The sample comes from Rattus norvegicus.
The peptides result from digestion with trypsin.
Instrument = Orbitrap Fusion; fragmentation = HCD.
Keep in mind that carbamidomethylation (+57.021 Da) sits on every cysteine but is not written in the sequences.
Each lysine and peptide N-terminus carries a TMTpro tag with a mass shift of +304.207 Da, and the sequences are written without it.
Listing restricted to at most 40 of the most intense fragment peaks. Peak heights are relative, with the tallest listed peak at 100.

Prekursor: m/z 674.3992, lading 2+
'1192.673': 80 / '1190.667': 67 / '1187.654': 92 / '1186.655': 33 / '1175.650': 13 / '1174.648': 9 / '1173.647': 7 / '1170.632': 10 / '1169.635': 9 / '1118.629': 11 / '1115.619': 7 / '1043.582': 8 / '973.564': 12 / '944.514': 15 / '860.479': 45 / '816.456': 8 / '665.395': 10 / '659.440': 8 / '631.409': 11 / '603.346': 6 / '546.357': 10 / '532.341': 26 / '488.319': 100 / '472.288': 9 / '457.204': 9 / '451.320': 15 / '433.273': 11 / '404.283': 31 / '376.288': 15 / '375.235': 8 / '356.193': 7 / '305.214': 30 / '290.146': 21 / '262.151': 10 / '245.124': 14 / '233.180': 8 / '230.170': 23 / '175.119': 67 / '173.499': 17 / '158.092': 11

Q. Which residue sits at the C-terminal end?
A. R, that is, arginine.

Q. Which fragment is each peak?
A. y1 = 175.119, y2 = 262.151, y3 = 375.235, y4 = 488.319, y5 = 603.346, y7 = 816.456, y8 = 944.514, b1 = 404.283, b2 = 532.341, b3 = 631.409, b5 = 860.479, b6 = 973.564, y1-17 = 158.092, y2-17 = 245.124, a1 = 376.288, parent-18^2 = 665.395, int(QVND) = 457.204, tag ion = 305.214

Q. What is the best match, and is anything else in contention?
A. VQVNDIISR (prob. 0.99)

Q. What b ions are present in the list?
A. b1, b2, b3, b5 and b6.

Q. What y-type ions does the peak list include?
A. y1, y2, y3, y4, y5, y7 and y8.